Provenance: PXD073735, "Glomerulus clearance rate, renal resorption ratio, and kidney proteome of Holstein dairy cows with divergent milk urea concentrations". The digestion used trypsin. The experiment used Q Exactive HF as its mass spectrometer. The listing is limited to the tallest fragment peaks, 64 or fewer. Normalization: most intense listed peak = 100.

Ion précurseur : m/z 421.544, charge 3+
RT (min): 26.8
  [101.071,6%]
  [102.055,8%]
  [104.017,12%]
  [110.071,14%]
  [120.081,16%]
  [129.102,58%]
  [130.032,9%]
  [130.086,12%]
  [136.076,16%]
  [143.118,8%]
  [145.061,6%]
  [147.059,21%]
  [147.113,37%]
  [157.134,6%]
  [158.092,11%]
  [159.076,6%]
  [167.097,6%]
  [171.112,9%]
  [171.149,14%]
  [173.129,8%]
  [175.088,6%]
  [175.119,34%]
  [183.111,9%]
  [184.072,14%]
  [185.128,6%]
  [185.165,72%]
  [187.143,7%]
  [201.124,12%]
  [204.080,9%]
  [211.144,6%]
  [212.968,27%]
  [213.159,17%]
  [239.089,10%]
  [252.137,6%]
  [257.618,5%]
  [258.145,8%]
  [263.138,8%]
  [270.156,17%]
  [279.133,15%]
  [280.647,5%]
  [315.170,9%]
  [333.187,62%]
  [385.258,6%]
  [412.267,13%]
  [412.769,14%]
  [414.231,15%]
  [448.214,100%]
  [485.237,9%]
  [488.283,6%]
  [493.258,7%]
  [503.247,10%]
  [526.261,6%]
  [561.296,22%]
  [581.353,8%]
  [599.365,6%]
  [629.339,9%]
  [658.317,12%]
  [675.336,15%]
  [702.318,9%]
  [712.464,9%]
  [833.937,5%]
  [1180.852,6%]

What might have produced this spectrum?
VIGSGC(+71.04)NLDSAR (prob. 99%)

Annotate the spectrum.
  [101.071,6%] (?)
  [102.055,8%] (?)
  [104.017,12%] (?)
  [110.071,14%] (?)
  [120.081,16%] (?)
  [129.102,58%] (?)
  [130.032,9%] (?)
  [130.086,12%] (?)
  [136.076,16%] (?)
  [143.118,8%] (int IG-CO)
  [145.061,6%] (int GS)
  [147.059,21%] (?)
  [147.113,37%] (?)
  [157.134,6%] (?)
  [158.092,11%] (y1-NH3)
  [159.076,6%] (int SA)
  [167.097,6%] (y3++)
  [171.112,9%] (int IG)
  [171.149,14%] (?)
  [173.129,8%] (?)
  [175.088,6%] (?)
  [175.119,34%] (y1)
  [183.111,9%] (?)
  [184.072,14%] (?)
  [185.128,6%] (?)
  [185.165,72%] (a2)
  [187.143,7%] (?)
  [201.124,12%] (?)
  [204.080,9%] (?)
  [211.144,6%] (?)
  [212.968,27%] (?)
  [213.159,17%] (b2)
  [239.089,10%] (?)
  [252.137,6%] (?)
  [257.618,5%] (?)
  [258.145,8%] (int IGS)
  [263.138,8%] (?)
  [270.156,17%] (?)
  [279.133,15%] (?)
  [280.647,5%] (?)
  [315.170,9%] (y3-H2O)
  [333.187,62%] (y3)
  [385.258,6%] (?)
  [412.267,13%] (?)
  [412.769,14%] (?)
  [414.231,15%] (b5)
  [448.214,100%] (y4)
  [485.237,9%] (?)
  [488.283,6%] (?)
  [493.258,7%] (?)
  [503.247,10%] (?)
  [526.261,6%] (?)
  [561.296,22%] (y5)
  [581.353,8%] (?)
  [599.365,6%] (?)
  [629.339,9%] (?)
  [658.317,12%] (y6-NH3)
  [675.336,15%] (y6)
  [702.318,9%] (b7)
  [712.464,9%] (?)
  [833.937,5%] (?)
  [1180.852,6%] (?)

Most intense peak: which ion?
What appears at m/z 448.214 is y4, namely the last 4 residues (DSAR), charge 1+.

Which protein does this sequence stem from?
L-lactate dehydrogenase B chain (LDHB, Q5E9B1), residues 159 to 170 (not unique: other genes encoding it, 4).